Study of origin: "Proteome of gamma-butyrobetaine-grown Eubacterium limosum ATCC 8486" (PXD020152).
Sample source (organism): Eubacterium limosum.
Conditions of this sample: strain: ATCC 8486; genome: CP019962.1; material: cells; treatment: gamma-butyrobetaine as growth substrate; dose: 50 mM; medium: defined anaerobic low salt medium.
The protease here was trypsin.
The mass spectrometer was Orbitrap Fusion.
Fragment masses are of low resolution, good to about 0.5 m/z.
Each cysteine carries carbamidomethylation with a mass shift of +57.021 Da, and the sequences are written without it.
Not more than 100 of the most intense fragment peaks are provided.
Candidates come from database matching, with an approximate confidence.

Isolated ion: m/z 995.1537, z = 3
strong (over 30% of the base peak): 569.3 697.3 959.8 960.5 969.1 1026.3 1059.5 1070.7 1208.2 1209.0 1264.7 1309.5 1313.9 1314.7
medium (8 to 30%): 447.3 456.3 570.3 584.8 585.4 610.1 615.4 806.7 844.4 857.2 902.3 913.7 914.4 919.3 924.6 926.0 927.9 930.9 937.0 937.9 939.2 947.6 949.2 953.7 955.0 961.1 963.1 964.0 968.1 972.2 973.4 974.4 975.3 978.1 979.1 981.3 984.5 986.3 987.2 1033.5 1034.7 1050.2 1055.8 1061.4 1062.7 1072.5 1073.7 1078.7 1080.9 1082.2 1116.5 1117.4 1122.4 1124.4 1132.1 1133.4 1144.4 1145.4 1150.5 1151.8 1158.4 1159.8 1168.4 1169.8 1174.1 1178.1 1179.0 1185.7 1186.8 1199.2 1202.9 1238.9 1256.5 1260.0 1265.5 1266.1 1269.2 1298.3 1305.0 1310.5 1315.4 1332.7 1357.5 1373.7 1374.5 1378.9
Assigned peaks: 447.3 y4, 456.3 b5, 569.3 b6, 570.3 b6 isotope, 610.1 y5, 697.3 y6, 844.4 y7, 963.1 b19(2+), 1026.3 b21-H2O(2+), 1059.5 y10, 1070.7 b22(2+), 1158.4 y11, 1159.8 y22(2+), 1208.2 y23(2+), 1264.7 y24(2+), 1269.2 b25(2+), 1313.9 y25(2+)
Proposed sequence: DAAVVLPDADLDFAANNIVSGAFSYSGQR - 90%
Formula: C131H199N35O45
Matched intensity: 27%
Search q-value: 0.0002
Stretches of unproven order: D1-V4, D8-I18, S20-A22, S26-R29